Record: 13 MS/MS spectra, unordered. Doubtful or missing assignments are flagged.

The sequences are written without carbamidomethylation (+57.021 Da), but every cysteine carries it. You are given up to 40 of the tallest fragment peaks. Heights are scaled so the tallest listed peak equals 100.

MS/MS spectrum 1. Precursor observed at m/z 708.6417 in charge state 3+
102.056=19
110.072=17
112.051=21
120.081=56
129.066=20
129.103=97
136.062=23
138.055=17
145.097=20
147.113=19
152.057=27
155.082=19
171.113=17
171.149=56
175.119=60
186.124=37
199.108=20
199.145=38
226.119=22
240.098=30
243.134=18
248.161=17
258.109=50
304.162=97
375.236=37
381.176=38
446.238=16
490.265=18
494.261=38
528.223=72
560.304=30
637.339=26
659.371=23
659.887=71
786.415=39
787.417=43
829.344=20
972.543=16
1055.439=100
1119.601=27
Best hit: SSTASS[Phospho]LELIPESHEGDER, probability 0.15; or SSTAS[Phospho]SLELIPESHEGDER, probability 0.15; or SS[Phospho]TASSLELIPESHEGDER, probability 0.10; or S[Phospho]STASSLELIPESHEGDER, probability 0.10; or another sequence or form, probability 0.50
Localization is not certain.
Assigned peaks (top candidate): 175.12 y1, 304.16 y2, 829.34 y7, 1055.44 y9, 528.22 y9²⁺, 258.11 b3-H2O, 102.06 Imm-E, 110.07 Imm-H

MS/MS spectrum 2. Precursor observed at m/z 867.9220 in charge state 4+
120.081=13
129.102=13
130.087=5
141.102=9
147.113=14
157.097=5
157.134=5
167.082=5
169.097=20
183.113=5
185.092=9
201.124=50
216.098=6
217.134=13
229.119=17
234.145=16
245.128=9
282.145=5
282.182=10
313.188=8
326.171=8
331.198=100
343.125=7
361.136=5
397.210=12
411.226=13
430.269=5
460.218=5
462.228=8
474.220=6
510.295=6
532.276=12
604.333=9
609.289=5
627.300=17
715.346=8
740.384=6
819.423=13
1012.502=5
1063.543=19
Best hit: DLPALETDLGSGAIDSSALIS[Phospho]PTTPFSQSSVPSK, probability 0.35; or DLPALETDLGS[Phospho]GAIDSSALISPTTPFSQSSVPSK, probability 0.15; or DLPALETDLGSGAIDSSALISPTT[Phospho]PFSQSSVPSK, probability 0.10; or DLPALETDLGSGAIDS[Phospho]SALISPTTPFSQSSVPSK, probability 0.10; or another sequence or form, probability 0.30
Localization is not certain.
Assigned peaks (top candidate): 147.11 y1, 234.15 y2, 331.20 y3, 430.27 y4, 604.33 y6, 819.42 y8, 1063.54 y10, 532.28 y10²⁺, 229.12 b2, 326.17 b3, 397.21 b4, 510.30 b5, 740.38 b7, 129.10 y1-H2O, 130.09 y1-NH3, 313.19 y3-H2O, 157.10 y3-H2O²⁺, 201.12 a2, 141.10 internal-PA-CO, 167.08 internal-PS-H2O, 169.10 internal-PA, 185.09 internal-PS, 216.10 internal-SQ, 217.13 internal-PF-CO, 245.13 internal-PF, 282.18 internal-LPA, 361.14 internal-DSSA, 411.23 internal-PALE, 460.22 internal-PFSQ, 627.30 internal-PALETD, 120.08 Imm-F

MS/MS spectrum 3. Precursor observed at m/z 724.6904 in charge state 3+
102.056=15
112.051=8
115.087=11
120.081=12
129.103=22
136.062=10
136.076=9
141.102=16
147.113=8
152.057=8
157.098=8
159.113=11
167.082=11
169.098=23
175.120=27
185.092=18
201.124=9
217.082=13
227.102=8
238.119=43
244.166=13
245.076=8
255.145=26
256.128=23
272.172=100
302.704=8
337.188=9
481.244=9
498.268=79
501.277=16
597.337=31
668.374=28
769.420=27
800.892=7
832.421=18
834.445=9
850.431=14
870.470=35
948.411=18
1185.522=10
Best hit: LGPSS[Phospho]PSLEPASVTTAVPEPR, probability 0.45; or LGPS[Phospho]SPSLEPASVTTAVPEPR, probability 0.20; or LGPSSPS[Phospho]LEPASVTTAVPEPR, probability 0.20
Localization is not certain.
Assigned peaks (top candidate): 175.12 y1, 272.17 y2, 498.27 y4, 597.34 y5, 668.37 y6, 769.42 y7, 870.47 y8, 948.41 b9, 255.15 y2-NH3, 481.24 y4-NH3, 337.19 b4-H2O, 850.43 b9-H3PO4, 1185.52 b12-H2O, 141.10 internal-PA-CO, 157.10 internal-PS-CO, 167.08 internal-PS-H2O, 169.10 internal-PA, 185.09 internal-PS, 201.12 internal-SL, 227.10 internal-EP, 238.12 internal-PAS-H2O, 256.13 internal-PAS, 102.06 Imm-E

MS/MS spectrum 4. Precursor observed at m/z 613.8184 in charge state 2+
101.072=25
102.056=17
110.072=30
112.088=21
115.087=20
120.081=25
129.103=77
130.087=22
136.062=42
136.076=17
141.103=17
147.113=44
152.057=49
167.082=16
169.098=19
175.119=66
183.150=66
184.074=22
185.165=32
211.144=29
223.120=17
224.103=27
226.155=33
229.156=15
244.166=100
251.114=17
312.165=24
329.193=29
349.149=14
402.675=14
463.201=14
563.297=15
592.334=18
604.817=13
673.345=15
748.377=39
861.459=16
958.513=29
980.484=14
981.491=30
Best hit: VLPIHNQT[Phospho]PK, probability 0.90
Assigned peaks: 147.11 y1, 244.17 y2, 402.68 y6²⁺, 129.10 y1-H2O, 130.09 y1-NH3, 226.16 y2-H2O, 329.19 b6-NH3²⁺, 185.17 a2, 604.82 precursor-H2O²⁺, 101.07 Imm-Q, 110.07 Imm-H

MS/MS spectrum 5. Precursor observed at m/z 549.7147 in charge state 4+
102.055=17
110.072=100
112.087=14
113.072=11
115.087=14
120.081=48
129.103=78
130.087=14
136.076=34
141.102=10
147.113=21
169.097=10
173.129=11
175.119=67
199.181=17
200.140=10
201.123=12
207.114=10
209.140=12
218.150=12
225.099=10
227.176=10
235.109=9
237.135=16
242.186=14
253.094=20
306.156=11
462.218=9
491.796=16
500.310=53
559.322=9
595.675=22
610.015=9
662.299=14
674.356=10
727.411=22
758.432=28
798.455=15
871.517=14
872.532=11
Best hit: KHHAESSS[Phospho]SSDDGEAEDEAK, probability 0.10; or KHHAESSSS[Phospho]SDDGEAEDEAK, probability 0.10; or KHHAES[Phospho]SSSSDDGEAEDEAK, probability 0.10; or KHHAESS[Phospho]SSSDDGEAEDEAK, probability 0.10; or another sequence or form, probability 0.60
Localization is not certain.
Assigned peaks (top candidate): 147.11 y1, 218.15 y2, 462.22 y4, 662.30 y6, 129.10 y1-H2O, 130.09 y1-NH3, 200.14 y2-H2O, 201.12 y2-NH3, 102.06 Imm-E, 110.07 Imm-H

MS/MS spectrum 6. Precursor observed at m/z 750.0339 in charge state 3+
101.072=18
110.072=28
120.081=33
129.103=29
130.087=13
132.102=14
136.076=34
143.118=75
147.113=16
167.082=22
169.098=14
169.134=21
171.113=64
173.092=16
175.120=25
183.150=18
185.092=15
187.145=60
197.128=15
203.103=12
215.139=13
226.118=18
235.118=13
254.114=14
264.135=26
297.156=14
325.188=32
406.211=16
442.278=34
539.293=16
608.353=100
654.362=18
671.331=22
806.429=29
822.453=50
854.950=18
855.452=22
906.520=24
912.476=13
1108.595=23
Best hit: VATTS[Phospho]PPPHATPVLQHQQMK, probability 0.70; or VATT[Phospho]SPPPHATPVLQHQQMK, probability 0.10; or VAT[Phospho]TSPPPHATPVLQHQQMK, probability 0.05
Localization is not certain.
Assigned peaks (top candidate): 147.11 y1, 406.21 y3, 671.33 y5, 912.48 y7, 1108.60 y9, 806.43 y14²⁺, 854.95 y15²⁺, 171.11 b2, 129.10 y1-H2O, 130.09 y1-NH3, 143.12 a2, 101.07 Imm-Q, 110.07 Imm-H, 855.45 y15²⁺ 13C

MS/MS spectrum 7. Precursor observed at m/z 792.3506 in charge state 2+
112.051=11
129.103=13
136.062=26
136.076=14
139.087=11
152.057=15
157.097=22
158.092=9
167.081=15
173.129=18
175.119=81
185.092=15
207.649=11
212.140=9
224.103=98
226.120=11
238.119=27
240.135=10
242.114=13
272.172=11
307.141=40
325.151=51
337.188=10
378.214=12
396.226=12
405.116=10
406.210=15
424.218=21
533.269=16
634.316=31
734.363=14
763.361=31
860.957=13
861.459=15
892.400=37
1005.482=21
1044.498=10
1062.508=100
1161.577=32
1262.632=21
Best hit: S[Phospho]PGTVGLEETGSVDR, probability 0.85; or SPGT[Phospho]VGLEETGSVDR, probability 0.15
Localization is not certain.
Assigned peaks (top candidate): 175.12 y1, 533.27 y5, 634.32 y6, 763.36 y7, 892.40 y8, 1005.48 y9, 1062.51 y10, 1161.58 y11, 1262.63 y12, 158.09 y1-NH3, 1044.50 y10-H2O, 167.08 b2-H3PO4, 224.10 b3-H3PO4, 325.15 b4-H3PO4, 405.12 b4-H2O, 424.22 b5-H3PO4, 129.10 internal-VG-CO, 157.10 internal-VG

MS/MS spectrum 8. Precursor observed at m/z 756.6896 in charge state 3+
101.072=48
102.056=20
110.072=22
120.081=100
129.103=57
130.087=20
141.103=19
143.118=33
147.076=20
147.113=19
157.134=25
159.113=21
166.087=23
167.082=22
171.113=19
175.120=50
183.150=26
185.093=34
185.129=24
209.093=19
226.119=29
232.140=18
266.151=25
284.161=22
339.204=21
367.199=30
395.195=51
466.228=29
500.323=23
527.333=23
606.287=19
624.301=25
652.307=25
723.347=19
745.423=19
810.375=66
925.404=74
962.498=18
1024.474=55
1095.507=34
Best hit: EPSVAGT[Phospho]PLQIAVDSAQEYGR, probability 0.70; or EPS[Phospho]VAGTPLQIAVDSAQEYGR, probability 0.25
Localization is not certain.
Assigned peaks (top candidate): 175.12 y1, 232.14 y2, 652.31 y5, 723.35 y6, 810.38 y7, 925.40 y8, 1024.47 y9, 1095.51 y10, 209.09 b2-H2O, 395.20 b4-H2O, 466.23 b5-H2O, 624.30 b7-H3PO4, 962.50 b10-H3PO4, 102.06 a1, 143.12 internal-VA-CO, 157.13 internal-IA-CO, 167.08 internal-PS-H2O, 171.11 internal-VA, 185.09 internal-PS, 185.13 internal-IA, 266.15 internal-PSV-H2O, 284.16 internal-PSV, 339.20 internal-PLQ, 101.07 Imm-Q

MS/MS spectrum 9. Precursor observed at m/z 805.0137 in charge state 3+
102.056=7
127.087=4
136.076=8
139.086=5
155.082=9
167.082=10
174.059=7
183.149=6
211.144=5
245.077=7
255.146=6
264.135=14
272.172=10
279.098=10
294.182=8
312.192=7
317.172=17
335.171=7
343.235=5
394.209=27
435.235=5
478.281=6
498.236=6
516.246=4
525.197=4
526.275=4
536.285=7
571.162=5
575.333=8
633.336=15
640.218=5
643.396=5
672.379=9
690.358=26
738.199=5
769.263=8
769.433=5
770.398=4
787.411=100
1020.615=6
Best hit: YDAPLT[Phospho]PSDAGDDEVPGPTYPR, probability 0.65; or YDAPLTPS[Phospho]DAGDDEVPGPTYPR, probability 0.20
Localization is not certain.
Assigned peaks (top candidate): 272.17 y2, 435.24 y3, 536.29 y4, 633.34 y5, 317.17 y5²⁺, 690.36 y6, 787.41 y7, 394.21 y7²⁺, 279.10 b2, 255.15 y2-NH3, 127.09 internal-PG-CO, 155.08 internal-PG, 183.15 internal-PL-CO, 211.14 internal-PL, 245.08 internal-DE, 516.25 internal-PGPTY, 102.06 Imm-E, 136.08 Imm-Y

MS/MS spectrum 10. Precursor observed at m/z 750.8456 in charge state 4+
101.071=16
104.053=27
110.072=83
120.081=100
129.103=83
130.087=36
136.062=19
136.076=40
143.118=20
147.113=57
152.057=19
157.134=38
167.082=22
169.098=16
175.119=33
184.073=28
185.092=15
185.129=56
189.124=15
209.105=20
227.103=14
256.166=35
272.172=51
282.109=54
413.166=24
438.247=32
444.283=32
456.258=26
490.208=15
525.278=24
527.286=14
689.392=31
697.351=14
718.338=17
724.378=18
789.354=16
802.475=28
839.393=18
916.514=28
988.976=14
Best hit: LAALATADHQMKPAEPEADM[Oxidation]AAQS[Phospho]PSPR, probability 0.40; or LAALATADHQM[Oxidation]KPAEPEADMAAQS[Phospho]PSPR, probability 0.40; or LAALATADHQM[Oxidation]KPAEPEADMAAQSPS[Phospho]PR, probability 0.10
Localization is not certain.
Assigned peaks (top candidate): 175.12 y1, 272.17 y2, 456.26 y4, 185.13 b2, 256.17 b3, 438.25 y4-H2O, 525.28 y5-H3PO4, 724.38 y7-H3PO4, 157.13 a2, 413.17 internal-PEAD, 101.07 Imm-Q, 104.05 Imm-M, 110.07 Imm-H

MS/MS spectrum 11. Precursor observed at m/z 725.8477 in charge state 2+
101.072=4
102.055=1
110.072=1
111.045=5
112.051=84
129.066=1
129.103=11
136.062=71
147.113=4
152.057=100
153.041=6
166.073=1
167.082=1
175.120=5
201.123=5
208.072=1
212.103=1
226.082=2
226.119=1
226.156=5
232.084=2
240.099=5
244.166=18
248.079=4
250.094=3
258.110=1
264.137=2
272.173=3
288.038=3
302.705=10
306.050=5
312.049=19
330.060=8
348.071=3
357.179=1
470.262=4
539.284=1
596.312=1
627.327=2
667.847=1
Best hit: VEQEKVTS[Phospho]PEPK, probability 0.75; or VEQEKVT[Phospho]SPEPK, probability 0.10
Localization is not certain.
Assigned peaks (top candidate): 147.11 y1, 244.17 y2, 470.26 y4, 357.18 b3, 129.10 y1-H2O, 226.16 y2-H2O, 539.28 y5-H3PO4, 627.33 y11-H3PO4²⁺, 596.31 b5-H2O, 201.12 a2, 101.07 Imm-Q, 102.06 Imm-E

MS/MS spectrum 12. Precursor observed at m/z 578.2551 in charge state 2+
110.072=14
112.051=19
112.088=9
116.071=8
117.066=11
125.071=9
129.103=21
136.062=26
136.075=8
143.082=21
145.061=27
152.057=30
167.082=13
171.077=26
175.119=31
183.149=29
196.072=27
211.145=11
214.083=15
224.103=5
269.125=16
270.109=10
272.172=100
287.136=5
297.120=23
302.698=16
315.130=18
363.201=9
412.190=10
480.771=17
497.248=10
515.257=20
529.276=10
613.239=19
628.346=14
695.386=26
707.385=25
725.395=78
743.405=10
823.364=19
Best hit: GSSTPLSSS[Phospho]PR, probability 0.85; or GSSTPLS[Phospho]SSPR, probability 0.05
Localization is not certain.
Assigned peaks (top candidate): 175.12 y1, 272.17 y2, 613.24 y5, 823.36 y7, 412.19 y7²⁺, 145.06 b2, 515.26 y5-H3PO4, 628.35 y6-H3PO4, 725.40 y7-H3PO4, 363.20 y7-H3PO4²⁺, 214.08 b3-H2O, 315.13 b4-H2O, 117.07 a2, 183.15 internal-PL-CO, 211.15 internal-PL, 112.09 Imm-R-NH3

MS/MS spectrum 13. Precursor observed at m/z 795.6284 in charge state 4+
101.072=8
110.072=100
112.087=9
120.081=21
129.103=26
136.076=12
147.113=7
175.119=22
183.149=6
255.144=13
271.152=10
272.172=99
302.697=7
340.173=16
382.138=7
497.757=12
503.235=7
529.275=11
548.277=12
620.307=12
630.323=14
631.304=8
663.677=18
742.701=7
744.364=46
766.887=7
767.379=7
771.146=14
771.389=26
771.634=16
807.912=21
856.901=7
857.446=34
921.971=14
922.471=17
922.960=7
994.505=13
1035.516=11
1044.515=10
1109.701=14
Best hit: RNS[Phospho]YQPNPRPPPLDLDGTSHLNTGAEPR, probability 0.99
Assigned peaks: 175.12 y1, 272.17 y2, 529.28 y5, 630.32 y6, 744.36 y7, 857.45 y8, 994.51 y9, 497.76 y9²⁺, 620.31 y12²⁺, 271.15 b2, 856.90 b14²⁺, 255.14 y2-NH3, 340.17 b3-H3PO4, 503.24 b4-H3PO4, 548.28 b9-H3PO4²⁺, 807.91 b14-H3PO4²⁺, 921.97 b16-H3PO4²⁺, 1044.52 b19-H3PO4²⁺, 771.15 precursor-H3PO4⁴⁺, 101.07 Imm-Q, 110.07 Imm-H, 112.09 Imm-R-NH3, 136.08 Imm-Y, 922.47 b16-H3PO4²⁺ 13C

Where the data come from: Material from Neurospora crassa was analysed. Digest: trypsin. MS/MS acquired on Q Exactive.